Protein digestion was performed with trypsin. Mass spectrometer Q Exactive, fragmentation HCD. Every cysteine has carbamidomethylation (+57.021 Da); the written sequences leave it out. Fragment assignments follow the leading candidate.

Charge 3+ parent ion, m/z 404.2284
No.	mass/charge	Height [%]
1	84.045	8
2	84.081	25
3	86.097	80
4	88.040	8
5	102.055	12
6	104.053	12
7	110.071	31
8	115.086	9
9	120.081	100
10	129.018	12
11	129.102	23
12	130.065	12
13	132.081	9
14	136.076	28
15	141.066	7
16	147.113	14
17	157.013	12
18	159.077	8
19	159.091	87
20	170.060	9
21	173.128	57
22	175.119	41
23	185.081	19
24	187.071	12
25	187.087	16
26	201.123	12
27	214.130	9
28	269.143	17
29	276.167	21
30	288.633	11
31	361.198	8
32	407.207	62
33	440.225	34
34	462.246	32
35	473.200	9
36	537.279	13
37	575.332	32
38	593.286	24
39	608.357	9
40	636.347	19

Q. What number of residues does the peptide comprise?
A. Peptide length = 10 residues.

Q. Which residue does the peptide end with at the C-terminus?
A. R (arginine).

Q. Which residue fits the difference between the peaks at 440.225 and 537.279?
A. The distance between the peaks is 97.054, which fits the residue mass of proline (P), 97.053.

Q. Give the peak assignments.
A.
175.119: y1
361.198: y2
462.246: y3
575.332: y4
214.130: b2
440.225: b4
537.279: b5
269.143: b5(2+)
636.347: b6
84.045: Imm-E-18
86.097: Imm-L/I
102.055: Imm-E
159.091: Imm-W

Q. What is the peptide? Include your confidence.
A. GRPEPVITWR (0.99)

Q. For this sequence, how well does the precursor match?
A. Using the theoretical m/z of 404.2279, one obtains an error of +1.3 ppm.

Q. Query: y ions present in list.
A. y1, y2, y3 and y4.